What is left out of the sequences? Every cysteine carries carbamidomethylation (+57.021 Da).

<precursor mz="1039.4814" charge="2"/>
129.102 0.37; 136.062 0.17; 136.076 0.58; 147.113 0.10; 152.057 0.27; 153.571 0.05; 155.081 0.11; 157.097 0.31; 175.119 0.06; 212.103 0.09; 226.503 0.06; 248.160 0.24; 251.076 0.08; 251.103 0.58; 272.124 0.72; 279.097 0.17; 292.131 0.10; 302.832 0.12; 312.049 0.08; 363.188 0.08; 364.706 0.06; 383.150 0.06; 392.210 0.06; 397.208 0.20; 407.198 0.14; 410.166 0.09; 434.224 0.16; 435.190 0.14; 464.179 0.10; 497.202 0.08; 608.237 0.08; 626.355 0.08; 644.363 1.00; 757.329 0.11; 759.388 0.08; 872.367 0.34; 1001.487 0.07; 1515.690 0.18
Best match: GVDYQPGGSSELEDPLADTK
Probability: 99%
Modifications: none
Calculated monoisotopic mass: 2076.9488 Da
Explained intensity: 69%
Bond coverage: 9 of 19
Neutral mass: 2076.948 Da
Stretches of unproven order: G1-V2, Q5-E13, P15-L16
Labelled peaks:
| m/z | ion |
|---|---|
| 147.113 | y1 |
| 248.160 | y2 |
| 363.188 | y3 |
| 434.224 | y4 |
| 644.363 | y6 |
| 759.388 | y7 |
| 157.097 | b2 |
| 272.124 | b3 |
| 435.190 | b4 |
| 626.355 | y6-18 |
| 129.102 | a2 |
| 155.081 | internal-PG |
| 212.103 | internal-PGG |
| 251.103 | internal-DY-28 |
| 279.097 | internal-DY |
| 292.131 | internal-YQ |
| 397.208 | internal-DPLA |
| 136.076 | Y immonium |

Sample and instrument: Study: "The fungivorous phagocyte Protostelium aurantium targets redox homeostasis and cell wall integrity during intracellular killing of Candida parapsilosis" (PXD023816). Species listed for the study: Lodderomyces parapsilosis and Planoprotostelium fungivorum. Recorded for this sample: material: amoeba trophozoite cytoplasmic granules; medium: 2 mM phosphate buffer with Candida parapsilosis as food; extract: 2% acetic acid extract of membrane pellet, 10 kDa concentrated. Digestion protease: trypsin. The instrument in this experiment was Q Exactive HF.